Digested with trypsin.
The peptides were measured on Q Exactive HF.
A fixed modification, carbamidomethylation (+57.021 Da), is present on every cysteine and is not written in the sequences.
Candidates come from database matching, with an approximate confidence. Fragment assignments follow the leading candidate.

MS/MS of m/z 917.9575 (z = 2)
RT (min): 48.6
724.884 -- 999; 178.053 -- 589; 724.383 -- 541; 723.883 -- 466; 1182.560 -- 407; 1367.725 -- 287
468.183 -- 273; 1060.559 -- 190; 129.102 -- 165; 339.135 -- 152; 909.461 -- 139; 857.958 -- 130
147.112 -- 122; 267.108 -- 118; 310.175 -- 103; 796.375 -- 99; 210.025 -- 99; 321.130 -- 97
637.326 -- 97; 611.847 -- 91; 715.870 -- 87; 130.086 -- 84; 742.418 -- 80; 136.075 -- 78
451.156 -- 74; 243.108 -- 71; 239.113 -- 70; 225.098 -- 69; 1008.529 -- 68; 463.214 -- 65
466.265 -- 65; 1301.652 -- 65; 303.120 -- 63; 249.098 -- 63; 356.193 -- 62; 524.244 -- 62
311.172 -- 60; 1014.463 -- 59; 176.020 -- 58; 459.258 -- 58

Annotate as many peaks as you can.
129.102 y1-H2O, 130.086 y1-NH3, 136.075 imm. Y, 147.112 y1, 310.175 y2, 321.130 b3-H2O, 339.135 b3, 451.156 b4-NH3, 459.258 int(PYVV), 466.265 y4, 468.183 b4, 796.375 y8, 909.461 y9, 1008.529 y10, 1367.725 y13

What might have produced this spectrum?
#1 NSHEPYVVIASGDGVYK, very likely

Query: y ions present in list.
y1, y2, y4, y8, y9, y10 and y13.